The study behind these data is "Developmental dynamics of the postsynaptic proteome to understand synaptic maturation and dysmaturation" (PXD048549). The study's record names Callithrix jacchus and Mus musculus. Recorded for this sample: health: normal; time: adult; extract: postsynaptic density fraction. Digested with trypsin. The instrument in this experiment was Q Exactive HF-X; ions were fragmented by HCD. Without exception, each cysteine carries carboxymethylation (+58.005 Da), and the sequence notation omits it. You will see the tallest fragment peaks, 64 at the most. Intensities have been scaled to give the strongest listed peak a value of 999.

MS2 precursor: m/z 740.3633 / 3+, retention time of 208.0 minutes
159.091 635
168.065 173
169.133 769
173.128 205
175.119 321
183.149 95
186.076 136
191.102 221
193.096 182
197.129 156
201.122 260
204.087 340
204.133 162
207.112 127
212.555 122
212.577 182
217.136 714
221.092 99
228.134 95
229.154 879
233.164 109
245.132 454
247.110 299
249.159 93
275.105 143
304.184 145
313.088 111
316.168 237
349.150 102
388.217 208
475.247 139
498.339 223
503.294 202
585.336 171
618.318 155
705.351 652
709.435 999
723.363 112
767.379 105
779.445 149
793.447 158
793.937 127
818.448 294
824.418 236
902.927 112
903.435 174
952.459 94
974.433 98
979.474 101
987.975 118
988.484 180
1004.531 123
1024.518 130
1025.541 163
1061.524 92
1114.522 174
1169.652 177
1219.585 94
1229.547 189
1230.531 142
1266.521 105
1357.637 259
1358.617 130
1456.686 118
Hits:
1) IMAVNSFVKDCEDPNPLIR, very strong
Cleavages seen: 10 of 18
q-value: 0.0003
Neutral mass: 2218.068 Da
Residues the ladder does not order: I1-M2, N5-F7, C11-D13, P14-N15, P16-I18
Assignments:
y1 175.119
a2 217.136
b2 245.132
b3 316.168
int. NSF 349.150
y4 498.339
y6 709.435
y15++ 902.927
y15++ 13C 903.435
y16++ 952.459
y17-NH3++ 979.474
y17++ 987.975
y17++ 13C 988.484
y9 1114.522
y10 1229.547
y11 1357.637
y12 1456.686